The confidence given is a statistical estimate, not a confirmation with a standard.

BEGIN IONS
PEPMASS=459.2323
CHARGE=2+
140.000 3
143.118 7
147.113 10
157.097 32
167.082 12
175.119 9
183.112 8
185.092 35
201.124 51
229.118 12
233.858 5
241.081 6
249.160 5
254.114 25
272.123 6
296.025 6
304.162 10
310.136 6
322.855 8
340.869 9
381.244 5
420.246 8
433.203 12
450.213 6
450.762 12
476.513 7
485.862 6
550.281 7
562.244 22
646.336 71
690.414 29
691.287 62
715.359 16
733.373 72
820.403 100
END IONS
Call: PSSPETATK
Posterior probability: 0.99
PTMs: none; Chemical formula: C38H64N10O16; Precursor error: -0.1 ppm; Bonds covered: 5 of 8; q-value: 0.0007
Marked peaks:
820.403	y8
733.373	y7
646.336	y6
185.092	b2
157.097	a2
254.114	b3-H2O
715.359	y7-H2O
167.082	b2-H2O
147.113	y1
420.246	y4
272.123	b3

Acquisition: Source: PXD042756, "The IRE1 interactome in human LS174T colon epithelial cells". The material is from Homo sapiens. Conditions of this sample: strain: LS174T; material: colon epithelial cell line. Protein digestion was performed with trypsin. Spectrometer: Q Exactive. Where isotope peaks gave a fragment's charge, it was converted to its singly charged m/z.